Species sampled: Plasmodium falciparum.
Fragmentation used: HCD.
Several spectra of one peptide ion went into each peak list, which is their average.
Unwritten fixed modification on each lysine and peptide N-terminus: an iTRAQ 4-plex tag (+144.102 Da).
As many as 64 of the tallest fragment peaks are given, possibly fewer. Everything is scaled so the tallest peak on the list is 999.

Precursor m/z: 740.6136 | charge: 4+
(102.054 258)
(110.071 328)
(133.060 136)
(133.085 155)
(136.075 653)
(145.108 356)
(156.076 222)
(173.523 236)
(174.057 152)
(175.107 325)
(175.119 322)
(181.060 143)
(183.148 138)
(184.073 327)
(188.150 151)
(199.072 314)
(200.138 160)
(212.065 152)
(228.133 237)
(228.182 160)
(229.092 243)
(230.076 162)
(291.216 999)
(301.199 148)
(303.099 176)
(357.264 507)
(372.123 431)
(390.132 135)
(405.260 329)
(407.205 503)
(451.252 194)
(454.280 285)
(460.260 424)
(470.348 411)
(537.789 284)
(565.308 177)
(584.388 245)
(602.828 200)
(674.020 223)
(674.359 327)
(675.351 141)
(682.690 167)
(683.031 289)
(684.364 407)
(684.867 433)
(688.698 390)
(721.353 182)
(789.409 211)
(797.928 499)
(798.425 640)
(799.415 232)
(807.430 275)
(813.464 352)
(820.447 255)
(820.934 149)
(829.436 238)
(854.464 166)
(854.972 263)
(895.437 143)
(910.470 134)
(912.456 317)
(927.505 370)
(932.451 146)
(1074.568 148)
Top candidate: VIINNDNFLNLY[+79.9663]KENS[+79.9663]TNNK (0.50); alternatively VIINNDNFLNLYKENS[+79.9663]T[+79.9663]NNK (0.25); alternatively VIINNDNFLNLY[+79.9663]KENST[+79.9663]NNK (0.20)
Too few site-determining ions to place the modification firmly.
Assigned peaks for the leading candidate:
291.216 y1
136.075 imm. Y
357.264 b2
470.348 b3
927.505 b7
145.108 tag ion
813.464 b6
405.260 y2
102.054 imm. E
584.388 b4
602.828 y8-98(2+)
1074.568 b8
932.451 y7-98
910.470 b7-17